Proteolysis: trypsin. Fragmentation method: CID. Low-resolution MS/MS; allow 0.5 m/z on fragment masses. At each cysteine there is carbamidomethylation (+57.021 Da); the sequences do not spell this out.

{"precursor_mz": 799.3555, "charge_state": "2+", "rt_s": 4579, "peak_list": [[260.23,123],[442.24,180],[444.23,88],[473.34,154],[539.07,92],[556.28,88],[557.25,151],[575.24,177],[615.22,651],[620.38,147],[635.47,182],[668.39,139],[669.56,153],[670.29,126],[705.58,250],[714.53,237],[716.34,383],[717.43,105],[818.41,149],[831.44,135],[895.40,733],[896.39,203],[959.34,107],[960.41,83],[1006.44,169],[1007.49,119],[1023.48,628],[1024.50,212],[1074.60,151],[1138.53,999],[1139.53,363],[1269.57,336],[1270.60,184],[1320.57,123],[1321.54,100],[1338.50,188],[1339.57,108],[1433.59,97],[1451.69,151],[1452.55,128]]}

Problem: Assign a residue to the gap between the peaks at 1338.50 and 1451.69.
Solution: The separation is 113.19, consistent with leucine or isoleucine (L/I) at residue mass 113.08.

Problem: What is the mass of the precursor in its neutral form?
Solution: The expression (m/z − 1.00728) × 2 evaluates to 1596.696 Da.

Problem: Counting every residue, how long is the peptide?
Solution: It has 14 residues.

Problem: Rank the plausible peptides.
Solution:
  LGGTMDQDCM[Oxidation]NVLK [99%]

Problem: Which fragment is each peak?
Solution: 260.23 y2; 473.34 y4; 620.38 y5; 895.40 y7; 1023.48 y8; 1138.53 y9; 1269.57 y10; 635.47 y10(2+); 714.53 y12(2+); 575.24 b6; 818.41 b8; 1338.50 b12; 1451.69 b13; 1006.44 y8-17; 442.24 b5-18; 557.25 b6-18; 1320.57 b12-18; 1433.59 b13-18; 896.39 y7 iso1; 1007.49 y8-17 iso1; 1024.50 y8 iso1; 1139.53 y9 iso1; 1270.60 y10 iso1; 1339.57 b12 iso1; 1452.55 b13 iso1

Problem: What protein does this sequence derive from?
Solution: Dihydrolipoyl dehydrogenase (B9G79_05640, A0A1Z3N6K9, Bdellovibrio bacteriovorus), residues 211 to 224; it is shared, with other genes numbering 2.